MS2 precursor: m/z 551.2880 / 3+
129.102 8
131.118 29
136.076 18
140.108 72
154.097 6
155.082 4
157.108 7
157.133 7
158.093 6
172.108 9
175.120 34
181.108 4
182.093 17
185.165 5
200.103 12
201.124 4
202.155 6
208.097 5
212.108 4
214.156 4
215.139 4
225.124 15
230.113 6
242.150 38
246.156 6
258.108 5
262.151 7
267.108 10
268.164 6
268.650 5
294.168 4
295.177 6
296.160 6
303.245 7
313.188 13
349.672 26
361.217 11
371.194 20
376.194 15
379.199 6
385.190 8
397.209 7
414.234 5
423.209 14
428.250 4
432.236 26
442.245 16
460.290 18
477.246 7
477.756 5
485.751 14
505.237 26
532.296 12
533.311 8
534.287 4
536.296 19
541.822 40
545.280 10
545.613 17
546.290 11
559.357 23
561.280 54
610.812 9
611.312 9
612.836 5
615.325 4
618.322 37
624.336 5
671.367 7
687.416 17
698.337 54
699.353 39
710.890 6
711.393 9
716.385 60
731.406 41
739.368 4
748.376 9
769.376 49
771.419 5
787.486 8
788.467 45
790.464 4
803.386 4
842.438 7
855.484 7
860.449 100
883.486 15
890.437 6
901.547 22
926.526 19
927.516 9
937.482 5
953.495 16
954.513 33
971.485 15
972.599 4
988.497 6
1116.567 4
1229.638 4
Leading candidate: RHELYK(prop)AHEWAR [0.90]
PTMs: propionylation on K6
Elemental formula: C75H110N24O19
Calculated mass: 1650.8379 Da
Error: +2.6 ppm
Cleavages seen: 11 of 11
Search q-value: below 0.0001
Protein match: Secernin-1 (SCRN1, Q12765)
Neutral mass: 1650.842 Da
Fragment assignments: 136.08 = imm(Y), 157.11 = y1-18, 158.09 = y1-17, 175.12 = y1, 212.11 = b3^2, 246.16 = y2, 268.65 = b4^2, 294.17 = b2, 349.67 = y5^2, 385.19 = y6^2, 423.21 = b3, 432.24 = y3, 442.25 = b6^2, 477.25 = y7^2, 477.76 = b7^2, 536.30 = b4, 545.28 = p-18^3, 545.61 = p-17^3, 546.29 = b8^2, 561.28 = y4, 610.81 = b9^2, 611.31 = b9^2+i, 615.33 = y9^2, 671.37 = a5, 698.34 = y5, 699.35 = b5, 739.37 = b11^2, 748.38 = y11^2, 769.38 = y6, 855.48 = a6, 883.49 = b6, 926.53 = a7, 937.48 = b7-17, 953.50 = y7, 954.51 = b7, 1116.57 = y8, 1229.64 = y9

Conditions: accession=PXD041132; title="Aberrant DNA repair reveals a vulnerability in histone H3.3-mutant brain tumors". The material is from Homo sapiens. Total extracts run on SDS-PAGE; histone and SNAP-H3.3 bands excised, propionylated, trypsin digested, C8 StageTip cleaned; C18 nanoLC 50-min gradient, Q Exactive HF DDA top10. Sample conditions: strain: U2OS; material: cells (histone gel bands from total extract). Peptides were generated by digestion with trypsin. Which instrument and fragmentation? Q Exactive HF and HCD.